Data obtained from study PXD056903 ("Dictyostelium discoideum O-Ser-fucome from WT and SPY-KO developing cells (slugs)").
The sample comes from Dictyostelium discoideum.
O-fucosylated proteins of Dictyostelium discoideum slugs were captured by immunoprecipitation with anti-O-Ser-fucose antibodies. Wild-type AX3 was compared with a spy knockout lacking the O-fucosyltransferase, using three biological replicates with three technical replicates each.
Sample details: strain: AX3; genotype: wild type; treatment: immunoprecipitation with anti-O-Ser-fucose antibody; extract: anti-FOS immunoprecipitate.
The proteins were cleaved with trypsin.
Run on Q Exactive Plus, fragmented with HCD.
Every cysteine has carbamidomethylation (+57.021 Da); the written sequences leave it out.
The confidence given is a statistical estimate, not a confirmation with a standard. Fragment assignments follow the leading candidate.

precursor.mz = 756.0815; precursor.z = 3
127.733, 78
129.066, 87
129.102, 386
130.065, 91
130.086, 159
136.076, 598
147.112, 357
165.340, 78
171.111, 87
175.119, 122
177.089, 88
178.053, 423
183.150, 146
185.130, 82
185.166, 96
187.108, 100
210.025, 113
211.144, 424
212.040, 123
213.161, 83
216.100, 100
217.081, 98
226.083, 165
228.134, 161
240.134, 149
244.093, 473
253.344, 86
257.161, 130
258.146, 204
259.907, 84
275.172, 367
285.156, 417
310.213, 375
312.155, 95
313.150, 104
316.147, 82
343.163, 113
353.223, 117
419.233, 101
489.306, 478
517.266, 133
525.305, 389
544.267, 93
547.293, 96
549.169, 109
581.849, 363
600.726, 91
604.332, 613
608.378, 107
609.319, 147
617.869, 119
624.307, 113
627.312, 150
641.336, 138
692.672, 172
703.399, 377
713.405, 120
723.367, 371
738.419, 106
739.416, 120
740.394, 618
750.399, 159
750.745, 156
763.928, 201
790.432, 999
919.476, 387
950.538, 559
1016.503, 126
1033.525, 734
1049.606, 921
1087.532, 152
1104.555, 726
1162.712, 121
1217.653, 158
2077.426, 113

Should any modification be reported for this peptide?
No modification to report.

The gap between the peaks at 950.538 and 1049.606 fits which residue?
They sit 99.068 apart, and that matches valine (V) (residue mass 99.068).

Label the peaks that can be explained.
147.112 is y1, 275.172 is y2, 489.306 is y4, 604.332 is y5, 703.399 is y6, 790.432 is y7, 919.476 is y8, 1033.525 is y9, 517.266 is y9++, 1104.555 is y10, 1217.653 is y11, 609.319 is y11++, 763.928 is y14++, 228.134 is b2, 285.156 is b3, 641.336 is b6, 740.394 is b7, 950.538 is b9, 1049.606 is b10, 129.102 is y1-H2O, 130.086 is y1-NH3, 258.146 is y2-NH3, 1016.503 is y9-NH3, 1087.532 is y10-NH3, 544.267 is y10-NH3++, 624.307 is b6-NH3, 723.367 is b7-NH3, 257.161 is a3, 750.399 is precursor-NH3+++, 183.150 is internal PL-CO, 185.130 is internal IA, 185.166 is internal LV-CO, 187.108 is internal SV, 211.144 is internal PL, 213.161 is internal LV, 216.100 is internal NE-CO, 217.081 is internal ES, 226.083 is internal NE-H2O, 244.093 is internal NE, 310.213 is internal VPL, 343.163 is internal NEV, 608.378 is internal PLVIAN

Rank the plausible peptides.
INGINEVPLVIANESVDTLQK (very high, 99%)

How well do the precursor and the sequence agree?
The calculated m/z is 756.0812, so the error is +0.5 ppm.

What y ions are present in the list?
y1, y2, y4, y5, y6, y7, y8, y9, y10, y11 and y14.

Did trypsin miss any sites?
No missed cleavages.

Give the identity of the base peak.
It is y7 at m/z 790.432: the last 7 residues (SVDTLQK), charge 1+.